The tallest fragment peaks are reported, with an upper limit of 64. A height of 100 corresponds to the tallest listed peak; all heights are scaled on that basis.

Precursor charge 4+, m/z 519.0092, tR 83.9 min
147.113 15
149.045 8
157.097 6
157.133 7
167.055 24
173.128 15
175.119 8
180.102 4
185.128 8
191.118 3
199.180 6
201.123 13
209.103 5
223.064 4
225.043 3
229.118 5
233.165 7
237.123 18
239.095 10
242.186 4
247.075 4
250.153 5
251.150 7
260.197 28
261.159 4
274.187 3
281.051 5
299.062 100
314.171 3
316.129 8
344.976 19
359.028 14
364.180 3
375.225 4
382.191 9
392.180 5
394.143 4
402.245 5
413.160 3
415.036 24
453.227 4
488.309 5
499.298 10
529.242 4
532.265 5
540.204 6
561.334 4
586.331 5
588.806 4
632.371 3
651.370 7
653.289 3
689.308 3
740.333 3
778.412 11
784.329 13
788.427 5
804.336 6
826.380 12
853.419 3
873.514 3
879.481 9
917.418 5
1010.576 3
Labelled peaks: 260.197 y2, 147.113 y1, 784.329 b7, 382.191 b3, 651.370 y5, 532.265 y8(2+), 788.427 y6, 488.309 y4, 453.227 b4, 375.225 y3, 588.806 y9(2+), 529.242 b13(3+), 242.186 y2-18, 364.180 b3-18
Sequence: MLHASEDLLM(ox)QHYIDLK
How sure: high
Precursor error: +0.3 ppm | Share of listed intensity explained: 19% | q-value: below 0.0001 | Protein: Nucleoside diphosphate kinase (LOC127372923, A0A8C4GH80) | Precursor neutral mass: 2072.008 Da

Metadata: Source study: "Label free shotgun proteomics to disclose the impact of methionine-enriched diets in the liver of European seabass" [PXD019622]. The origin of the sample is Dicentrarchus labrax. European seabass juveniles were fed plant-based diets with four dietary methionine levels (0.77%, 1%, 1.36% and 1.66% w/w; 1% is the reference diet) for 85 days in triplicate tanks. Liver proteomes of three fish per tank (nine per diet) were compared by label-free shotgun proteomics to assess the hepatic response to methionine supplementation. The sample: material: liver; time: 85 days of feeding. The proteins had been digested by trypsin. The mass spectrometer was Q Exactive.